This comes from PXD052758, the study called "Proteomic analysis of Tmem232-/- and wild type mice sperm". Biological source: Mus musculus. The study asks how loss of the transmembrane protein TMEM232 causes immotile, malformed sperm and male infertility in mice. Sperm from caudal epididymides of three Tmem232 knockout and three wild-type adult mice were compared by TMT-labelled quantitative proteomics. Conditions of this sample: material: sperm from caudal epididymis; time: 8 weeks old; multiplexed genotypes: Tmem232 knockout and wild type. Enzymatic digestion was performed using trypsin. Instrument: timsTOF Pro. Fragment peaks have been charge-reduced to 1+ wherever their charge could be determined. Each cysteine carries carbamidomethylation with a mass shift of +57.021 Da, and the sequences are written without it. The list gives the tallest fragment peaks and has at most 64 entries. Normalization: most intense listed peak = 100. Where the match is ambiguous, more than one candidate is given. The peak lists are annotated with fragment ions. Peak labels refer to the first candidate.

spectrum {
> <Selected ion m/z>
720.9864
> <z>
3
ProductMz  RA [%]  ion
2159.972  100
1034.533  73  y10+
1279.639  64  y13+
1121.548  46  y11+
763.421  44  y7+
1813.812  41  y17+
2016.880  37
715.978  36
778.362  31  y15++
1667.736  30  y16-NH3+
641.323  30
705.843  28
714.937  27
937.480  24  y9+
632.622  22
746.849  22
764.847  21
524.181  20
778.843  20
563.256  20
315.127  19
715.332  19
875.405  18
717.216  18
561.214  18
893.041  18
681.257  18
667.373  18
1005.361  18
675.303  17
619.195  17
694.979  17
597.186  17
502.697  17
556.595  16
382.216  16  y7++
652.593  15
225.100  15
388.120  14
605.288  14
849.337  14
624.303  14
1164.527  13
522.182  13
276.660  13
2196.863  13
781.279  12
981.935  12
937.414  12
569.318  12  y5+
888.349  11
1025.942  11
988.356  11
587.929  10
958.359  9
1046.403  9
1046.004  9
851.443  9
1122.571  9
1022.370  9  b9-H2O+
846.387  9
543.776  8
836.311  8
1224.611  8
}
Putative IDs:
* EAFEEM[+15.9949]EGTSPSSPPHSVAR | 90%
Modifications: oxidation on M6
Elemental formula: C90H137N25O35S
Calculated mass: 2159.9430 Da
Cleavages seen: 8 of 19
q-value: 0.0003
Taxon: Mus musculus
Neutral mass: 2159.937 Da